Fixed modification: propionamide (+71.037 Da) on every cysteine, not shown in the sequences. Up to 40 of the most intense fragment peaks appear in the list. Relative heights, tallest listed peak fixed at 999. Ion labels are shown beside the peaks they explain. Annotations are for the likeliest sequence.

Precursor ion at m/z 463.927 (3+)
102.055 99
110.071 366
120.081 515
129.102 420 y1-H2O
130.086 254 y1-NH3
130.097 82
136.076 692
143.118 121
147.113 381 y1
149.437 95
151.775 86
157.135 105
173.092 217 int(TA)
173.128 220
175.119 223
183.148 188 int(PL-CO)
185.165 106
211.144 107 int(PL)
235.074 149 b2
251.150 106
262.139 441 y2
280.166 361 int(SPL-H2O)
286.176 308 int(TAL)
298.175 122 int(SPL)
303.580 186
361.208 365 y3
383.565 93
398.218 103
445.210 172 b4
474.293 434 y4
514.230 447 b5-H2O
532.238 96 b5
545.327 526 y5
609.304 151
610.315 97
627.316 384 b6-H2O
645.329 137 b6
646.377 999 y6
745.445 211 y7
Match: M[Oxidation]SPLSIVTALVDK
Est. probability: 99%
Modified residues: oxidation on M1 | Molecular formula: C61H108N14O20S | Explained intensity: 66% | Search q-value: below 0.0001 | Order not shown by the fragments: M1-S2, P3-L4

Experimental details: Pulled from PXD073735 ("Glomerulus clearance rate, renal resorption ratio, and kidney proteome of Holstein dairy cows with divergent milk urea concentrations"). The sample was sourced from Bos taurus. The sample: strain: German Holstein; material: kidney cortex and medulla; medium: total mixed ration, 15% crude protein. Peptides were generated by digestion with trypsin. The instrument used was Q Exactive HF.